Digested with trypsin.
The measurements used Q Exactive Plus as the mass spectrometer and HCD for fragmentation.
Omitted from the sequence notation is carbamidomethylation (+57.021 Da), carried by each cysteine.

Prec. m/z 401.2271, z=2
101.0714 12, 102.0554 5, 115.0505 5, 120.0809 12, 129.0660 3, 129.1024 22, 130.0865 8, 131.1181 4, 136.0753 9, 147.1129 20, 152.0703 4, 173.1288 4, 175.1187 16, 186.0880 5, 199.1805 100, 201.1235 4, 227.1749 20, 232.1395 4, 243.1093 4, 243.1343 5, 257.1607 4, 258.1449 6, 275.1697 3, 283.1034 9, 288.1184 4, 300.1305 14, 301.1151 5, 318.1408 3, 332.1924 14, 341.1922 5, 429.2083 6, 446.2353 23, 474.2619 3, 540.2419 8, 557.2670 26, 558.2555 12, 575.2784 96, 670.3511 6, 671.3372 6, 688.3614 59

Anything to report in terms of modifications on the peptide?
No.

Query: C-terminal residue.
Lysine, symbol K.

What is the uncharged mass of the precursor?
The m/z less the proton mass (1.00728), all multiplied by 2, is 800.440 Da.

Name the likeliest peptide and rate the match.
1. LLENGQK | high

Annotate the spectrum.
m/z 147.1129: y1 +K
m/z 275.1697: y2 +Q
m/z 332.1924: y3 +G
m/z 446.2353: y4 +N
m/z 575.2784: y5 +E
m/z 688.3614: y6 +L
m/z 227.1749: b2 +LL
m/z 129.1024: y1-H2O
m/z 130.0865: y1-NH3
m/z 257.1607: y2-H2O
m/z 258.1449: y2-NH3
m/z 429.2083: y4-NH3
m/z 557.2670: y5-H2O
m/z 558.2555: y5-NH3
m/z 670.3511: y6-H2O
m/z 671.3372: y6-NH3
m/z 199.1805: a2
m/z 186.0880: int. GQ
m/z 243.1343: int. LE
m/z 283.1034: int. ENG-H2O
m/z 300.1305: int. NGQ
m/z 301.1151: int. ENG
m/z 101.0714: immonium Q
m/z 102.0554: immonium E

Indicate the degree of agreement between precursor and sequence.
The theoretical value, m/z 401.2269, yields a relative error of +0.5 ppm.